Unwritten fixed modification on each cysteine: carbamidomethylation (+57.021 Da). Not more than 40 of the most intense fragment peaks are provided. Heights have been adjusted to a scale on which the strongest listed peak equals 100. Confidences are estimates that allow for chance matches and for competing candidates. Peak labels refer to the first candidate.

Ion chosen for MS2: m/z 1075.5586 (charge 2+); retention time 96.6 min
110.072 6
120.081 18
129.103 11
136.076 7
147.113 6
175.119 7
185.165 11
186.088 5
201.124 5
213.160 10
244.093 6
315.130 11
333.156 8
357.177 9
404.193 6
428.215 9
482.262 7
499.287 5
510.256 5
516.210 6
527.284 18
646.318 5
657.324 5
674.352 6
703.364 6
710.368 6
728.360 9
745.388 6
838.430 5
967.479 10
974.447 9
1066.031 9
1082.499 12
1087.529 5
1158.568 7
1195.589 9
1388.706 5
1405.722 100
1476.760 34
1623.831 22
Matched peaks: y(1) (147.11); y(6) (710.37); y(7) (838.43); y(8) (967.48); y(9) (1082.50); y(10) (1195.59); y(12) (1405.72); y(12)(2+) (703.36); y(13) (1476.76); y(14) (1623.83); b(2) (213.16); b(5) (527.28); b(6) (674.35); b(7) (745.39); y(1)-18 (129.10); y(11)-17(2+) (646.32); y(12)-17 (1388.71); b(5)-17 (510.26); b(6)-17 (657.32); b(7)-17 (728.36); a(2) (185.17); a(5) (499.29); int. NA (186.09); int. EN (244.09); int. ENA (315.13); int. NAF (333.16); int. LEN (357.18); int. NAFA (404.19); int. LENA (428.22); immonium F (120.08); immonium Y (136.08)
Candidate peptides:
- VLENAFAPLLDEQYDLATK	confident
Calculated monoisotopic mass: 2149.0943 Da | Error: +3.9 ppm | Share of listed intensity explained: 86% | Protein match: Golgi phosphoprotein 3 (GOLPH3, Q9H4A6) | Residues: 248-266 | Organism: Homo sapiens | Residues the ladder does not order: V1-L2, E3-A5, P8-L9, Y14-T18

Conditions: Sample origin: Homo sapiens. Sample conditions: material: kidney tissue; method: LC-MS/MS, Q Exactive HF. The technique used to fragment the peptides was HCD.